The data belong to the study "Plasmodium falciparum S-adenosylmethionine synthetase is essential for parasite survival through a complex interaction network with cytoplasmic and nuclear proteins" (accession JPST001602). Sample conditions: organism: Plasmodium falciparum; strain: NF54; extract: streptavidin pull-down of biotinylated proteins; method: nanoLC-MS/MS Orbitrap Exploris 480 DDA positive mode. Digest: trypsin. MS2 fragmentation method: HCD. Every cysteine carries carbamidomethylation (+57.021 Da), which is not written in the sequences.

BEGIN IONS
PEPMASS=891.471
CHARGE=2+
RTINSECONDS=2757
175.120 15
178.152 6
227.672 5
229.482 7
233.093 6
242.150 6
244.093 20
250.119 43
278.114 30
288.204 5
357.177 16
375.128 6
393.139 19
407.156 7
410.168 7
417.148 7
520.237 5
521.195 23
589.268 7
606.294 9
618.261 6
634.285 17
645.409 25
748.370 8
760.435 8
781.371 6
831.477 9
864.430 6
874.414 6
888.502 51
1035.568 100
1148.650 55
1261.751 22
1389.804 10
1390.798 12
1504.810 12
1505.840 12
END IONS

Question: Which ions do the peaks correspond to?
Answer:
m/z 175.120: y1
m/z 288.204: y2
m/z 645.409: y5
m/z 760.435: y6
m/z 831.477: y7
m/z 888.502: y8
m/z 1035.568: y9
m/z 1148.650: y10
m/z 1261.751: y11
m/z 1389.804: y12
m/z 1504.810: y13
m/z 278.114: b2
m/z 393.139: b3
m/z 521.195: b4
m/z 634.285: b5
m/z 375.128: b3-H2O
m/z 250.119: a2
m/z 606.294: a5
m/z 242.150: internal QL
m/z 244.093: internal DQ
m/z 357.177: internal DQL
m/z 407.156: internal YDQ
m/z 1390.798: y12 isotope

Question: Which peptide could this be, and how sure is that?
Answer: NYDQLIFGADIMLLR
Certainty: high